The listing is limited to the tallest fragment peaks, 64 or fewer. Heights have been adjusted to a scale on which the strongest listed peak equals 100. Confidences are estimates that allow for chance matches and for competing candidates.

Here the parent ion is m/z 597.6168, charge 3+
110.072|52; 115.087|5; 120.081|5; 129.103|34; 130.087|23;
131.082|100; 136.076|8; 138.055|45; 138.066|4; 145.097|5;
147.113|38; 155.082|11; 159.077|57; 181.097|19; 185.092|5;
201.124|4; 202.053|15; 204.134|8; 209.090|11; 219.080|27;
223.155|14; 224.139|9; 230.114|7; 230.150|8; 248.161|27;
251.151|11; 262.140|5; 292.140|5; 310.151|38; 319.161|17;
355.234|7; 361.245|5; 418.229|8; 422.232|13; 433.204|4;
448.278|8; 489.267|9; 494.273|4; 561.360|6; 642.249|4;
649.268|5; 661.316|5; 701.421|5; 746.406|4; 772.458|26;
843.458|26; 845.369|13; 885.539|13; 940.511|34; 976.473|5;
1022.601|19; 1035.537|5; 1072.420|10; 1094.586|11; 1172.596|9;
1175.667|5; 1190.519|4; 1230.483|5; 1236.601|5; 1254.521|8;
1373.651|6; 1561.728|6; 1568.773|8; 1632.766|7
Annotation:
ion	m/z
a2	131.082
b2	159.077
immonium H	110.072
y1	147.113
y1-H2O	129.103
y2	248.161
y1-NH3	130.087
y10-CH4SO	1172.596
y14-CH4SO	1568.773
y2-H2O	230.150
y4	448.278
b3	230.114
y14	1632.766
y5	561.360
y13	1561.728
y11	1373.651
b11	1230.483
y3	361.245
immonium F	120.081
y10	1236.601
y9-CH4SO	1035.537
Possible peptides:
* SAASTHHDM[Oxidation]FELSLTK 0.98
Mods: oxidation on M9
Explained intensity: 45%
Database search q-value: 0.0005
Cleavage: one end was not made by the enzyme
Order taken from the database: S1-A2, S4-T5, H7-E11

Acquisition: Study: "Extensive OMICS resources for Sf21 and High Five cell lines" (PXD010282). The study's record names Spodoptera frugiperda and Trichoplusia ni. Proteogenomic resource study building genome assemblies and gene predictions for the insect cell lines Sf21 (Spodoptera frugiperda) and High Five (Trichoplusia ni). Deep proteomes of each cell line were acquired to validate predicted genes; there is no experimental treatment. Recorded for this sample: strain: Sf21; material: cells; extract: tryptic peptides, high pH reversed-phase prefractionated; method: MaxQuant Andromeda peak list, HCD FTMS. Protein digestion was performed with trypsin. Charge deconvolution was applied to those fragments whose charge was readable.